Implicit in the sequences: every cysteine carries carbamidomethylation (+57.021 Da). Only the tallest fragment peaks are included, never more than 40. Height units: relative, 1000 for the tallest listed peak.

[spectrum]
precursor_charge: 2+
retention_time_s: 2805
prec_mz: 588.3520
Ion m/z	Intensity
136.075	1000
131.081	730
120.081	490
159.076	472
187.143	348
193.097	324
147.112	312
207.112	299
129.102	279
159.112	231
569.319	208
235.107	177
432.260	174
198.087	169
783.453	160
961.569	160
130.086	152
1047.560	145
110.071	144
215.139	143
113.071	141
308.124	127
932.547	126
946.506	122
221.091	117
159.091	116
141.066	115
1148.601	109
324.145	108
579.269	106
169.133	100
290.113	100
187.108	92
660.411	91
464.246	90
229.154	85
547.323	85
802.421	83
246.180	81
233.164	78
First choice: TITSLLSITAR (90%)
PTMs: none
Formula: C51H94N14O17
Precursor mass error: -2.3 ppm
Share of listed intensity explained: 10%
Cleavages seen: 3 of 10
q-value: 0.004
Neutral mass: 1174.689 Da
Annotation: 547.323: y5; 660.411: y6; 961.569: y9; 215.139: b2; 187.143: a2

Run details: Material from Arabidopsis thaliana was analysed. Sample details: material: anthers; time: flower stage 12-15; genotype: wild type; extract: anti-FLAG immunoprecipitation. The proteins underwent trypsin digestion. The mass spectrometer used was LTQ, with HCD as the fragmentation method.